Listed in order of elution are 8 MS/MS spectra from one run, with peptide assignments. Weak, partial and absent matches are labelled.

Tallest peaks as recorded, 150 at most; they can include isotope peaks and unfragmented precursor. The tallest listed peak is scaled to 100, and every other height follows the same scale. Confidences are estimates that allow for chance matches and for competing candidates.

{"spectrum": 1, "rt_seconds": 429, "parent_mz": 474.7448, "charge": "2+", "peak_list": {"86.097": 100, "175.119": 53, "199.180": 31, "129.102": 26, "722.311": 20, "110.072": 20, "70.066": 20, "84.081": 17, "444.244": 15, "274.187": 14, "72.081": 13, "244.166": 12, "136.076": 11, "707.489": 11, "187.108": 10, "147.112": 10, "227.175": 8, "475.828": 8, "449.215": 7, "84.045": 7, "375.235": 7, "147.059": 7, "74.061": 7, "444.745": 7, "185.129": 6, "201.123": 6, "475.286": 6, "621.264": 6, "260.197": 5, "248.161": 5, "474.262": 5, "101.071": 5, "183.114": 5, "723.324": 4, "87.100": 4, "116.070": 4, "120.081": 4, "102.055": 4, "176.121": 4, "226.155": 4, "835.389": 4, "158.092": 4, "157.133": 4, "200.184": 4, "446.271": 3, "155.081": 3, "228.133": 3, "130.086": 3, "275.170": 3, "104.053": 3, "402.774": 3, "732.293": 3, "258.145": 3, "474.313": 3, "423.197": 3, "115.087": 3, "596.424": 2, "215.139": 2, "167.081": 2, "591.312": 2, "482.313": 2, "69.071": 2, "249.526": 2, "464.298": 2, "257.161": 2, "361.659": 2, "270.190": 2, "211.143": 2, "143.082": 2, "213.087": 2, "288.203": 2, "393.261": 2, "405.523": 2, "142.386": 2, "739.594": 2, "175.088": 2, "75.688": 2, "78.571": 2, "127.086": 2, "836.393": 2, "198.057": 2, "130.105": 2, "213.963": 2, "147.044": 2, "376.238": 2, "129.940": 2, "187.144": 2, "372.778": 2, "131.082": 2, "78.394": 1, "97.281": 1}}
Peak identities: 74.061 = immonium T | 84.045 = immonium Q-NH3 | 84.081 = immonium K-NH3 | 86.097 = immonium L/I | 87.100 = immonium L/I isotope | 101.071 = immonium Q | 129.102 = y1-H2O | 130.086 = y1-NH3 | 130.105 = y1-H2O isotope | 147.112 = y1 | 199.180 = a2 | 200.184 = a2 isotope | 227.175 = b2 | 257.161 = y2-H2O | 258.145 = y2-NH3 | 275.170 = y2 | 361.659 = y6^2 | 449.215 = y3 | 621.264 = y5 | 722.311 = y6 | 835.389 = y7 | 836.393 = y7 isotope
Peptide matches:
1. LLTGDC[Propionamide]QK 75%

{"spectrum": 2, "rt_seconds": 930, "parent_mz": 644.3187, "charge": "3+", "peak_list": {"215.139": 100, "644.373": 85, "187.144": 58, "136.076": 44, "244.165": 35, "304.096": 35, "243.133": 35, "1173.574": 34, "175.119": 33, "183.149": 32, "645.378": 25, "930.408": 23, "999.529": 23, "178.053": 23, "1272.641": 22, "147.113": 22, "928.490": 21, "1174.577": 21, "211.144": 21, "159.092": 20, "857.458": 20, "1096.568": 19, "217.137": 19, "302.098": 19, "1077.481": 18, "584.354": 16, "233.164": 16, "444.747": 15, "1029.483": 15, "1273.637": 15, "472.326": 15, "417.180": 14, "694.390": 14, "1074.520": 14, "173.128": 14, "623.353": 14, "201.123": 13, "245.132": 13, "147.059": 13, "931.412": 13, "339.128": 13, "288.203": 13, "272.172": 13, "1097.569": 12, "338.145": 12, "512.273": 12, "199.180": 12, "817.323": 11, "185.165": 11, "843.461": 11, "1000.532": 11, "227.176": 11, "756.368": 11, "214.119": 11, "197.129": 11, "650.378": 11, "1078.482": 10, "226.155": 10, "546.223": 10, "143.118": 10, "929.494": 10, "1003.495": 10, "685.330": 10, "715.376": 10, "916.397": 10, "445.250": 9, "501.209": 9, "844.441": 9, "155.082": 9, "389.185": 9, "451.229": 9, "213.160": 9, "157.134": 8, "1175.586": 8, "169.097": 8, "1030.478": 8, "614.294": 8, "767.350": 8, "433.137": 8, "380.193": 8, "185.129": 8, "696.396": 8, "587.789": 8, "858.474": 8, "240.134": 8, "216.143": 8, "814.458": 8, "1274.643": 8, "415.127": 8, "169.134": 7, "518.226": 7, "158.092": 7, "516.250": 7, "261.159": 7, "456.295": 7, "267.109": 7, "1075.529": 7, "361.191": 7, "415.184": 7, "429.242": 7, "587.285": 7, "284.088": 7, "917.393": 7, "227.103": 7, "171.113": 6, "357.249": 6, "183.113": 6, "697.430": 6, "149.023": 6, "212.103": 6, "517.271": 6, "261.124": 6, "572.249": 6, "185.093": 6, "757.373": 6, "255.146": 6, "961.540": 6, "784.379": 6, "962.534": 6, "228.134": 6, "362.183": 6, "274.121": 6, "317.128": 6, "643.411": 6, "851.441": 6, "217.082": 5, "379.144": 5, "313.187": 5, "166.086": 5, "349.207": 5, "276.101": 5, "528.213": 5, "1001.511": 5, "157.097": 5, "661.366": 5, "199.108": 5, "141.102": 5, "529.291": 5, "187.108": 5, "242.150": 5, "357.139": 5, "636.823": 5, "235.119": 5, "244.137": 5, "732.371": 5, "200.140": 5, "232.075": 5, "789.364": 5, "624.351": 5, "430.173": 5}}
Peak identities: none made
Peptide matches: unknown

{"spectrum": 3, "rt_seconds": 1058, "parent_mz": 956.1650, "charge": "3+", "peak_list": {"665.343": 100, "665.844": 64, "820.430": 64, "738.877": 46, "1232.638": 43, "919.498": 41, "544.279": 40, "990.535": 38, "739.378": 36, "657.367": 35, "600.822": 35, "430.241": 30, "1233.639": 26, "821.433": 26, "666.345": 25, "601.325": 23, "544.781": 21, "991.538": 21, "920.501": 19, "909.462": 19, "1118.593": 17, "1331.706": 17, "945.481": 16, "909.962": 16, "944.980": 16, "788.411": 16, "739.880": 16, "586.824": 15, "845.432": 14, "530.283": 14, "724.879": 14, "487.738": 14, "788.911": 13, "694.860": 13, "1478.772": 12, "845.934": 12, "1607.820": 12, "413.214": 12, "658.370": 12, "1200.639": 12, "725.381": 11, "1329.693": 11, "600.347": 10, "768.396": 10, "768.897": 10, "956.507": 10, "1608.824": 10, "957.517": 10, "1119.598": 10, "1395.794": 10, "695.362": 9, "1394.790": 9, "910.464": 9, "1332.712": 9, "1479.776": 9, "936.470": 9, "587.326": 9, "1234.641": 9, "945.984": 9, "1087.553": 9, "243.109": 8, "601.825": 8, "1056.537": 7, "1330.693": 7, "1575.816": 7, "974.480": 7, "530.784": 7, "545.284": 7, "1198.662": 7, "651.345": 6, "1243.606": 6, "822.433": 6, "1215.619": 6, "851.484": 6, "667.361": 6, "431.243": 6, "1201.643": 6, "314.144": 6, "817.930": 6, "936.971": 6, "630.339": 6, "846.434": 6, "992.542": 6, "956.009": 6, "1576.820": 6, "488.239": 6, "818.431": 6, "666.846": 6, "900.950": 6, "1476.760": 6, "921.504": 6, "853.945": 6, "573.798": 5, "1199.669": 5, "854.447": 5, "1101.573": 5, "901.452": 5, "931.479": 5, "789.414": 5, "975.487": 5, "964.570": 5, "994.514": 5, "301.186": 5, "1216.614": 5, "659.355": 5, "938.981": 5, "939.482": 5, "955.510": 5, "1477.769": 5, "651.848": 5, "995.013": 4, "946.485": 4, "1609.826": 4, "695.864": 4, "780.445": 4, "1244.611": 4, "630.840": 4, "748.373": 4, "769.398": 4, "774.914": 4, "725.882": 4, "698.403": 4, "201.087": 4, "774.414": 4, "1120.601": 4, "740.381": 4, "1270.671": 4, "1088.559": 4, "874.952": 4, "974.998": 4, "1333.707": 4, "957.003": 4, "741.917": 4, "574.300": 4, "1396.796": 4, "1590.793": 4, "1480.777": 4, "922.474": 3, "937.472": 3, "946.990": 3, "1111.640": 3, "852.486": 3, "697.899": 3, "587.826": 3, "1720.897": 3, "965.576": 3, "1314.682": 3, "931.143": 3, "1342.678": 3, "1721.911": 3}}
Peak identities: 900.950 = y20-NH3^2 | 901.452 = y20-NH3^2 isotope | 909.462 = y20^2 | 909.962 = y20^2 isotope | 910.464 = y20^2 2nd isotope | 936.470 = y21-NH3^2 | 936.971 = y21-NH3^2 isotope | 937.472 = y21-NH3^2 2nd isotope | 944.980 = y21^2 | 945.481 = y21^2 isotope | 945.984 = y21^2 2nd isotope | 946.485 = y21^2 3rd isotope | 1087.553 = b14-H2O | 1088.559 = b14-H2O isotope
Peptide matches:
1. MAGAGPAPGLPGAGGPVVPGPGAGIPGKSGEER selected as M+1 60%
2. MLPPLIDPWDPGLTARDLLFRGGC[Carbamidomethyl]R 5%
Different peptides fit this precursor.

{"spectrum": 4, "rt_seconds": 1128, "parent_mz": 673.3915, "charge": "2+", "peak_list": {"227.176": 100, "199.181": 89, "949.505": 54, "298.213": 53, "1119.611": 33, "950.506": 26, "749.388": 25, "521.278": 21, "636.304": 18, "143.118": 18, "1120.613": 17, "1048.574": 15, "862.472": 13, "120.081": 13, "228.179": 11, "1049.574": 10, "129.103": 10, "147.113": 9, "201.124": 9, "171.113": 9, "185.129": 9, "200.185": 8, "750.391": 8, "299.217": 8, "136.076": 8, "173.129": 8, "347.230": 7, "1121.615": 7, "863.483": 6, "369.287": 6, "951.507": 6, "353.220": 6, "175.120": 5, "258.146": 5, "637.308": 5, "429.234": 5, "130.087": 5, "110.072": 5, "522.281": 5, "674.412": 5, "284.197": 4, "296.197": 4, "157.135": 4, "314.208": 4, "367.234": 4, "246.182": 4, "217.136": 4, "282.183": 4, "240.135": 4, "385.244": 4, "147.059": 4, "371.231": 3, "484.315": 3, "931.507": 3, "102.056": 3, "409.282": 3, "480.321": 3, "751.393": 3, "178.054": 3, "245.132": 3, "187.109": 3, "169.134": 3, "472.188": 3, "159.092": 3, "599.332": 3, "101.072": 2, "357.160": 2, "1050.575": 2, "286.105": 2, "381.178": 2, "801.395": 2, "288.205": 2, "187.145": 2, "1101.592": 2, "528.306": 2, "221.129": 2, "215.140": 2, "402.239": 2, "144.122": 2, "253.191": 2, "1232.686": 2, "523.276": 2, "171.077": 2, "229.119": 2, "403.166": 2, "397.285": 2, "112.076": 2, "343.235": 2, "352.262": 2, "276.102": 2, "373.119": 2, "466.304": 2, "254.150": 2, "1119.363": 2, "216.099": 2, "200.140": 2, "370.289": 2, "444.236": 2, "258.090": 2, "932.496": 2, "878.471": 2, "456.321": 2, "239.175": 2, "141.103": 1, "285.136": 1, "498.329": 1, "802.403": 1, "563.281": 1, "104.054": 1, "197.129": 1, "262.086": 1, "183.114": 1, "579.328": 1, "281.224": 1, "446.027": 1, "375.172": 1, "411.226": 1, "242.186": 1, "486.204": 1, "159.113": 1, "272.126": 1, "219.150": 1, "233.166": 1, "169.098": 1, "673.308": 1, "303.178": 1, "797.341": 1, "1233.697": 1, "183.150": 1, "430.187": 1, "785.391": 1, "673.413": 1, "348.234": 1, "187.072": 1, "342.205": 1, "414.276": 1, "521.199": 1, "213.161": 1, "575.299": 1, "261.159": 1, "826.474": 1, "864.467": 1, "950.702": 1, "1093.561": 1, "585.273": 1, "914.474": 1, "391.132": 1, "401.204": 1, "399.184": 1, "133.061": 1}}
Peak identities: 129.103 = y1-H2O | 130.087 = y1-NH3 | 143.118 = internal AV-CO | 144.122 = internal AV-CO isotope | 147.113 = y1 | 157.135 = internal LA-CO | 159.113 = internal VS-CO | 169.098 = internal VS-H2O | 171.113 = internal AV | 173.129 = internal SL-CO | 183.114 = internal SL-H2O | 185.129 = internal LA | 187.109 = internal VS | 199.181 = a2 | 200.185 = a2 isotope | 201.124 = internal SL | 227.176 = b2 | 228.179 = b2 isotope | 229.119 = internal LD | 240.135 = internal AVS-H2O | 246.182 = y2 | 258.090 = internal C[Propionamide]T-H2O | 258.146 = internal AVS | 276.102 = internal C[Propionamide]T | 284.197 = internal LAV | 296.197 = internal SLL-H2O | 298.213 = b3 | 299.217 = b3 isotope | 314.208 = internal SLL | 342.205 = internal LLD | 347.230 = y3 | 348.234 = y3 isotope | 357.160 = internal C[Propionamide]TV-H2O | 369.287 = a4 | 370.289 = a4 isotope | 371.231 = internal LAVS | 373.119 = internal DC[Propionamide]T-H2O | 375.172 = internal C[Propionamide]TV | 391.132 = internal DC[Propionamide]T | 397.285 = b4 | 403.166 = internal LDC[Propionamide] | 429.234 = internal SLLD | 456.321 = a5 | 466.304 = b5-H2O | 484.315 = b5 | 521.278 = y4 | 522.281 = y4 isotope | 636.304 = y5 | 637.308 = y5 isotope | 749.388 = y6 | 750.391 = y6 isotope | 751.393 = y6 2nd isotope | 862.472 = y7 | 863.483 = y7 isotope | 949.505 = y8 | 950.506 = y8 isotope | 951.507 = y8 2nd isotope | 1048.574 = y9 | 1049.574 = y9 isotope | 1050.575 = y9 2nd isotope | 1101.592 = y10-H2O | 1119.611 = y10 | 1120.613 = y10 isotope | 1121.615 = y10 2nd isotope | 1232.686 = y11 | 1233.697 = y11 isotope
Peptide matches:
1. LLAVSLLDC[Propionamide]TVK 90%

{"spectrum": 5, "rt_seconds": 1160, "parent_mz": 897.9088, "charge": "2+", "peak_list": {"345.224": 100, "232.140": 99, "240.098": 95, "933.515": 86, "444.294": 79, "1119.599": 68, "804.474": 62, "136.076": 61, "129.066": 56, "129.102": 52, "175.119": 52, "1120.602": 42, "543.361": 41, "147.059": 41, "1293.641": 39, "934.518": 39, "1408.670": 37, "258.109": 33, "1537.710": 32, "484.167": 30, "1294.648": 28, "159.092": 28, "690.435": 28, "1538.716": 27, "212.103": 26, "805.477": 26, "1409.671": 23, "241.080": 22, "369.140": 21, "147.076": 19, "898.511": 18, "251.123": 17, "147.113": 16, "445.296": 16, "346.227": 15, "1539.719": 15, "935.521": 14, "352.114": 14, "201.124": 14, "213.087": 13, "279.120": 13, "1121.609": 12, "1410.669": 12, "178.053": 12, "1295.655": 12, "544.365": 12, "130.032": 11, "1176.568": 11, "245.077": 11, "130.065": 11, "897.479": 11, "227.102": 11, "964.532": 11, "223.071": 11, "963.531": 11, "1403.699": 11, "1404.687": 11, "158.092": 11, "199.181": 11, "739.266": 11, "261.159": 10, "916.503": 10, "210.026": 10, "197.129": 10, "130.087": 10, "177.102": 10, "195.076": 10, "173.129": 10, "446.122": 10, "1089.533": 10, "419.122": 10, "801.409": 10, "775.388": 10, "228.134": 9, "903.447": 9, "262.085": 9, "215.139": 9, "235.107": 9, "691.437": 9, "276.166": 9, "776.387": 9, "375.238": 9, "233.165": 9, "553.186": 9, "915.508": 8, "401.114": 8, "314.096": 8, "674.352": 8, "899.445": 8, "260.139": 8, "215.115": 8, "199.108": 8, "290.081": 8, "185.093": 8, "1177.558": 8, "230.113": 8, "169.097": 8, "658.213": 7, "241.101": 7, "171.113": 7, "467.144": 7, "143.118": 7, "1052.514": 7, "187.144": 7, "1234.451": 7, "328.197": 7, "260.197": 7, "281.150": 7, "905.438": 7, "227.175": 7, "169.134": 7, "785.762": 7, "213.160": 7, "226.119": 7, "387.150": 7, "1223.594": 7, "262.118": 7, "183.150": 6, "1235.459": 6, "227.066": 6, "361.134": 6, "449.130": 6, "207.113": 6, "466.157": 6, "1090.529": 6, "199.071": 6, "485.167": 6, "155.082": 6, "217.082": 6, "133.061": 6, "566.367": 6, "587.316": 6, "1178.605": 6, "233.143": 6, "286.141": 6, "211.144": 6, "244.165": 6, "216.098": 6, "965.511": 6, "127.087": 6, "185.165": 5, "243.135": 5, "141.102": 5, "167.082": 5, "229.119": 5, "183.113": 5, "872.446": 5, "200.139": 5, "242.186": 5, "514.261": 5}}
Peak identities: 143.118 = internal LG-CO | 158.092 = y1-NH3 | 159.092 = immonium W | 171.113 = internal LG | 175.119 = y1 | 185.165 = internal VL-CO | 213.160 = internal VL | 215.115 = y2-NH3 | 217.082 = internal ED-CO | 227.066 = internal ED-H2O | 230.113 = a2 | 232.140 = y2 | 233.143 = y2 isotope | 240.098 = b2-H2O | 241.080 = b2-NH3 | 241.101 = b2-H2O isotope | 245.077 = internal ED | 258.109 = b2 | 262.085 = internal DC[Propionamide]-CO | 262.118 = internal NF | 290.081 = internal DC[Propionamide] | 328.197 = y3-NH3 | 345.224 = y3 | 346.227 = y3 isotope | 361.134 = internal C[Propionamide]W | 369.140 = b3-H2O | 387.150 = b3 | 401.114 = internal EDC[Propionamide]-H2O | 419.122 = internal EDC[Propionamide] | 444.294 = y4 | 445.296 = y4 isotope | 484.167 = b4-H2O | 485.167 = b4-H2O isotope | 543.361 = y5 | 544.365 = y5 isotope | 658.213 = b5-H2O | 690.435 = y6 | 691.437 = y6 isotope | 804.474 = y7 | 805.477 = y7 isotope | 915.508 = y8-H2O | 933.515 = y8 | 934.518 = y8 isotope | 935.521 = y8 2nd isotope | 1119.599 = y9 | 1120.602 = y9 isotope | 1121.609 = y9 2nd isotope | 1234.451 = b9-H2O | 1235.459 = b9-H2O isotope | 1293.641 = y10 | 1294.648 = y10 isotope | 1295.655 = y10 2nd isotope | 1408.670 = y11 | 1409.671 = y11 isotope | 1410.669 = y11 2nd isotope | 1537.710 = y12 | 1538.716 = y12 isotope | 1539.719 = y12 2nd isotope
Peptide matches:
1. EQEDC[Propionamide]WENFVVLGR 90%

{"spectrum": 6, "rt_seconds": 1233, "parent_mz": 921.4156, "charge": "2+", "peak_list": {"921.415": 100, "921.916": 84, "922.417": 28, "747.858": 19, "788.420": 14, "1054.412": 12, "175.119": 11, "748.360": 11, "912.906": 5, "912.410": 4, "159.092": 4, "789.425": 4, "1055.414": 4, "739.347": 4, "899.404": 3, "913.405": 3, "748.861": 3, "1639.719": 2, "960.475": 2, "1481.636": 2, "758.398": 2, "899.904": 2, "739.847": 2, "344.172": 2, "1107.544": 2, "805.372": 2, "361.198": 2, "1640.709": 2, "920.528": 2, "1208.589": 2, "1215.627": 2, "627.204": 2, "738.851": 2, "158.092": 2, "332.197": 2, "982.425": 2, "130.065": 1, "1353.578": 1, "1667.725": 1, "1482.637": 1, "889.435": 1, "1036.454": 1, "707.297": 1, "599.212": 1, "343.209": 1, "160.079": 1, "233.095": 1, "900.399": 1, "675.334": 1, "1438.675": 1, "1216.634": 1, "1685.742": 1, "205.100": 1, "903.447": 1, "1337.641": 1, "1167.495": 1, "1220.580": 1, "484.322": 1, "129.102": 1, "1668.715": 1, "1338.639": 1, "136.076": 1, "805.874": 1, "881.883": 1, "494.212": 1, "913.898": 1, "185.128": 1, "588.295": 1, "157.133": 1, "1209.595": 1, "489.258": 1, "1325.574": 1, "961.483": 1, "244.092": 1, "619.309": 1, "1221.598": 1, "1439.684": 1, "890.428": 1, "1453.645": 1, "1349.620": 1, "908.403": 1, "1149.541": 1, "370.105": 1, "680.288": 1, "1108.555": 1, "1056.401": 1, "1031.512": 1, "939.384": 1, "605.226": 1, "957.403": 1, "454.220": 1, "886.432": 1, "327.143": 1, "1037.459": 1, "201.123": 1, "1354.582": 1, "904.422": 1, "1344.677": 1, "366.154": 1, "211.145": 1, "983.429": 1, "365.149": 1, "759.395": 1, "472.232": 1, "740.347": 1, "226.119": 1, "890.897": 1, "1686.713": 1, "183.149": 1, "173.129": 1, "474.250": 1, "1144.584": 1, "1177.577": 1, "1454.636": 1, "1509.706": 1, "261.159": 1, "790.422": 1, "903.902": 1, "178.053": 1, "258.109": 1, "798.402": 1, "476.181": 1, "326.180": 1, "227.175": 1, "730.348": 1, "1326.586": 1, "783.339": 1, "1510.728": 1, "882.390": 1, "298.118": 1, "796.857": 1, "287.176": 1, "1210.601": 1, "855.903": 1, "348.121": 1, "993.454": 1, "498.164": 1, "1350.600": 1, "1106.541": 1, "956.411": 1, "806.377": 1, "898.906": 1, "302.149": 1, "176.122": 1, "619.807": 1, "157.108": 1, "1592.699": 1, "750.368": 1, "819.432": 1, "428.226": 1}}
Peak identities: 157.108 = y1-H2O | 157.133 = internal AI-CO | 158.092 = y1-NH3 | 159.092 = immonium W | 175.119 = y1 | 176.122 = y1 isotope | 185.128 = internal AI | 205.100 = a2 | 233.095 = b2 | 244.092 = internal QD | 258.109 = internal QE | 344.172 = y2-NH3 | 361.198 = y2 | 370.105 = b3 | 428.226 = internal LWQ | 472.232 = y3-NH3 | 489.258 = y3 | 498.164 = b4 | 599.212 = a5 | 627.204 = b5 | 675.334 = y4 | 788.420 = y5 | 789.425 = y5 isotope | 790.422 = y5 2nd isotope | 796.857 = y12-NH3^2 | 805.372 = y12^2 | 805.874 = y12^2 isotope | 806.377 = y12^2 2nd isotope | 855.903 = y13^2 | 903.447 = y6 | 912.410 = p-H2O^2 | 912.906 = p-NH3^2 | 913.405 = p-NH3^2 isotope | 921.415 = p^2 | 921.916 = p^2 isotope | 922.417 = p^2 2nd isotope | 939.384 = b8 | 1031.512 = y7 | 1054.412 = b9 | 1055.414 = b9 isotope | 1144.584 = y8 | 1167.495 = b10 | 1215.627 = y9 | 1216.634 = y9 isotope | 1325.574 = a11 | 1326.586 = a11 isotope | 1344.677 = y10 | 1353.578 = b11 | 1354.582 = b11 isotope | 1453.645 = a12 | 1454.636 = a12 isotope | 1481.636 = b12 | 1482.637 = b12 isotope | 1592.699 = y12-NH3 | 1639.719 = a13 | 1640.709 = a13 isotope | 1667.725 = b13 | 1668.715 = b13 isotope
Peptide matches:
1. MTDQEAIQDLWQWR and a sodium ion in place of a proton (+21.982 Da), position not fixed by the fragments 90%

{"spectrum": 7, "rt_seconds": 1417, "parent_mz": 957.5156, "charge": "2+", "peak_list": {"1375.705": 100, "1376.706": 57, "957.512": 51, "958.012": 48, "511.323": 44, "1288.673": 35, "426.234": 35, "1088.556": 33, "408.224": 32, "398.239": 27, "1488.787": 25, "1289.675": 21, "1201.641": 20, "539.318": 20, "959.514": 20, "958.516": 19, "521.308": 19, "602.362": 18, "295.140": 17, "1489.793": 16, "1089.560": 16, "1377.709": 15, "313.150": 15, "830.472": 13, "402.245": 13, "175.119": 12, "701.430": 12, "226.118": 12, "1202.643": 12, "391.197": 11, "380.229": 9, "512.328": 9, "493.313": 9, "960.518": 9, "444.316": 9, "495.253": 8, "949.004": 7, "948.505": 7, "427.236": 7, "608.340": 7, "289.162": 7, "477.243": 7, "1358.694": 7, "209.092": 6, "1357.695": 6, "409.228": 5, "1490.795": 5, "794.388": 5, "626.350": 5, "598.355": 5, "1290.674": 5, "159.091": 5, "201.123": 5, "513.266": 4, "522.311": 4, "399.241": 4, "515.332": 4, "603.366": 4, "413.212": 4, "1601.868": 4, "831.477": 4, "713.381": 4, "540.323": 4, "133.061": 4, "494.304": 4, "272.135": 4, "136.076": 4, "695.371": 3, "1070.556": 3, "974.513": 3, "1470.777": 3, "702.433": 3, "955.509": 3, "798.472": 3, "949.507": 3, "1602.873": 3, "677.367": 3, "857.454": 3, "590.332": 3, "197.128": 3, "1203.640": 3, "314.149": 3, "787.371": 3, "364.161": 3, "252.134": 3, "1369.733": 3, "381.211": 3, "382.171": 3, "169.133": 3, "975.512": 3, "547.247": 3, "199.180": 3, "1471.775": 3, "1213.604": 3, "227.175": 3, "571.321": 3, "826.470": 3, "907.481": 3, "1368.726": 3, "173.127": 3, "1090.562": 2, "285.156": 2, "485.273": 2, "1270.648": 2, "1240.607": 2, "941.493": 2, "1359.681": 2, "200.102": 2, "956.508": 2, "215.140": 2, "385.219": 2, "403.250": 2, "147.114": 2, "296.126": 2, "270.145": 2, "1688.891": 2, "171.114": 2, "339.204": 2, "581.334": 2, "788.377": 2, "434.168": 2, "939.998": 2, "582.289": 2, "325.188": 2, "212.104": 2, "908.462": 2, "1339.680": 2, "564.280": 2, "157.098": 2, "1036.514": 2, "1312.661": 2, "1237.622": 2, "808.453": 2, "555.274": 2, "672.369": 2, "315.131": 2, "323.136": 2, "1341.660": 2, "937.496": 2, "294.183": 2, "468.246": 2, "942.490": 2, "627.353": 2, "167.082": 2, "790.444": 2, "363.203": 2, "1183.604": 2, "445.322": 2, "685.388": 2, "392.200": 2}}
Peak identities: none made
Peptide matches: no peptide assigned

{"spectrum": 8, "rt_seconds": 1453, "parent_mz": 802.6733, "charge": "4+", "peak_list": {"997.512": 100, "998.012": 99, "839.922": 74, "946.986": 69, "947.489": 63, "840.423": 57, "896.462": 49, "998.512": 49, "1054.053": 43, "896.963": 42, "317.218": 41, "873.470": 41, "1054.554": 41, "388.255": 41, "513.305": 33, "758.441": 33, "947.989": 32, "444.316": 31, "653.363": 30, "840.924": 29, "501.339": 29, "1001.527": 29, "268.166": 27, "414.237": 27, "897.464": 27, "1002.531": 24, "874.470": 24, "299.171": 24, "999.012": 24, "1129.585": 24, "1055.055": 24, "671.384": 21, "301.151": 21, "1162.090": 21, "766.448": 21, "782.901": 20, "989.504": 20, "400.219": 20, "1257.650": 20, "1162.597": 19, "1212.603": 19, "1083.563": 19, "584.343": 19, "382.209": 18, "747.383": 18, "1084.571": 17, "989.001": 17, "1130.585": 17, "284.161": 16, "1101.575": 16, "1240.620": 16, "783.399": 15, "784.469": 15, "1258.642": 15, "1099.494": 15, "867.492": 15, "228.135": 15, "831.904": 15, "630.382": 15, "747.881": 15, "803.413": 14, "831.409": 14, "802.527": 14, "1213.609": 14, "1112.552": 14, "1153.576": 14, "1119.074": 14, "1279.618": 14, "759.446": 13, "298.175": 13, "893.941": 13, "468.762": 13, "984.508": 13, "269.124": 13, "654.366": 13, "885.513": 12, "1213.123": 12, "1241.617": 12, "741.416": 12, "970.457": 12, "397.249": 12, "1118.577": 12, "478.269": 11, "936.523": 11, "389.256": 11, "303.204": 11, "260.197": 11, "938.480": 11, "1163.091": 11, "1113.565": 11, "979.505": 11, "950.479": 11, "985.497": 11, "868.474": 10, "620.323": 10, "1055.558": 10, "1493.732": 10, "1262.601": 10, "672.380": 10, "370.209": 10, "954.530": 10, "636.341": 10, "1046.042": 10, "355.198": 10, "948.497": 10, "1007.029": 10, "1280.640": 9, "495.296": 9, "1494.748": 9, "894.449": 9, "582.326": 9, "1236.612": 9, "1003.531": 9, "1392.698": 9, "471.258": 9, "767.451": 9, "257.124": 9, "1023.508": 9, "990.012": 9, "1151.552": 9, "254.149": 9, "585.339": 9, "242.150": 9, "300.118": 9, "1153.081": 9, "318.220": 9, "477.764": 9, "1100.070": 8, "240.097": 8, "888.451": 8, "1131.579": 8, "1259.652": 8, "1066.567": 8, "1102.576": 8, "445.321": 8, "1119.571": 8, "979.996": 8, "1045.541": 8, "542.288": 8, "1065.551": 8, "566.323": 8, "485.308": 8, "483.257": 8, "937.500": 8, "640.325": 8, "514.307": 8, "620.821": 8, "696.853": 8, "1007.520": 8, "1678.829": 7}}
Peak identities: 228.135 = internal QV | 242.150 = internal IQ | 257.124 = internal QQ | 260.197 = y2 | 268.166 = b3-H2O | 299.171 = internal AQV | 301.151 = internal TAQ | 317.218 = y3 | 318.220 = y3 isotope | 370.209 = internal IQQ | 388.255 = y4 | 389.256 = y4 isotope | 400.219 = internal TAQV | 414.237 = b4 | 471.258 = internal TIQQ | 485.308 = a5 | 495.296 = b5-H2O | 501.339 = y5 | 513.305 = b5 | 514.307 = b5 isotope | 566.323 = b6-H2O | 584.343 = b6 | 630.382 = y6 | 640.325 = y11^2 | 653.363 = b7-H2O | 654.366 = b7-H2O isotope | 696.853 = y12^2 | 741.416 = y7-NH3 | 747.383 = y13^2 | 747.881 = y13^2 isotope | 758.441 = y7 | 759.446 = y7 isotope | 766.448 = b8-H2O | 767.451 = b8-H2O isotope | 782.901 = y14^2 | 783.399 = y14^2 isotope | 831.409 = y15-NH3^2 | 831.904 = y15-NH3^2 isotope | 839.922 = y15^2 | 840.423 = y15^2 isotope | 840.924 = y15^2 2nd isotope | 867.492 = b9-H2O | 868.474 = b9-NH3 | 885.513 = b9 | 896.462 = y16^2 | 896.963 = y16^2 isotope | 897.464 = y16^2 2nd isotope | 938.480 = y17-NH3^2 | 946.986 = y17^2 | 947.489 = y17^2 isotope | 947.989 = y17^2 2nd isotope | 948.497 = y17^2 3rd isotope | 954.530 = b10-H2O | 989.001 = y18-NH3^2 | 989.504 = y18-NH3^2 isotope | 990.012 = y18-NH3^2 2nd isotope | 997.512 = y18^2 | 998.012 = y18^2 isotope | 998.512 = y18^2 2nd isotope | 999.012 = y18^2 3rd isotope | 1023.508 = y9 | 1045.541 = y19-NH3^2 | 1046.042 = y19-NH3^2 isotope | 1054.053 = y19^2 | 1054.554 = y19^2 isotope | 1055.055 = y19^2 2nd isotope | 1055.558 = y19^2 3rd isotope | 1083.563 = b11-H2O | 1084.571 = b11-H2O isotope | 1101.575 = b11 | 1102.576 = b11 isotope | 1118.577 = y20^2 | 1119.074 = y20^2 isotope | 1119.571 = y20^2 2nd isotope | 1151.552 = y10 | 1153.081 = y21-H2O^2 | 1153.576 = y21-NH3^2 | 1162.090 = y21^2 | 1162.597 = y21^2 isotope | 1163.091 = y21^2 2nd isotope | 1212.603 = y22^2 | 1262.601 = y11-NH3 | 1279.618 = y11 | 1392.698 = y12 | 1678.829 = y15
Peptide matches:
1. LTAQVASLTSELTTLNATIQQQDQELAGLK and a sodium ion in place of a proton (+21.982 Da), position not fixed by the fragments 90%

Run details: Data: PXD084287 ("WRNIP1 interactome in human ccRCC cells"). The material is from Homo sapiens. Digestion protease: trypsin. Instrument: Q Exactive HF; fragmentation: HCD.